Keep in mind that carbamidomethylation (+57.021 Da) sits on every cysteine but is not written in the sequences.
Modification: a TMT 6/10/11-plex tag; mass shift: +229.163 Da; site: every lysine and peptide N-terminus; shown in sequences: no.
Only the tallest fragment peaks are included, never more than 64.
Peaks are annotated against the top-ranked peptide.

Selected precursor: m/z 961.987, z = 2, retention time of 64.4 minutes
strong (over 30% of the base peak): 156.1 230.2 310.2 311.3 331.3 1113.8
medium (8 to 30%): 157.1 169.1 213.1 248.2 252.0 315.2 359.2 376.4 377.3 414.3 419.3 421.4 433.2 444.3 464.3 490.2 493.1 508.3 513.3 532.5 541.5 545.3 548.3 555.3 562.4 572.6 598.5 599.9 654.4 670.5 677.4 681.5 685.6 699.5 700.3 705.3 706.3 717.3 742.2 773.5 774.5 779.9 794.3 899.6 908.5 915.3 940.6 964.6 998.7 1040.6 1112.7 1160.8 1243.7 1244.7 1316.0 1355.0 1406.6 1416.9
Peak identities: 156.1 = y1 +H | 213.1 = y2 +G | 310.2 = y3 +P | 508.3 = y5 +PT | 331.3 = b1 +T | 541.5 = b3 +PI | 598.5 = b4 +G | 699.5 = b5 +T | 1112.7 = b9 | 1243.7 = b10 +M | 681.5 = b5-H2O | 513.3 = a3 | 700.3 = b5 iso1 | 1244.7 = b10 iso1
Top hit: TPIGTPAMNMATPTPGH (99%)
Elemental formula: C80[13C]4H136N21[15N]O25S2 | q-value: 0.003 | Protein: Splicing factor 3B subunit 1 (SF3B1, O75533) | Position in protein: 358-374 | Measured neutral mass: 1921.959 Da | Cleavage: one end was not made by the enzyme

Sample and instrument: Taxon: Homo sapiens. enzyme=trypsin. The instrument was Orbitrap Fusion, and the fragmentation method was HCD. Expect fragment mass errors of up to 0.5 m/z.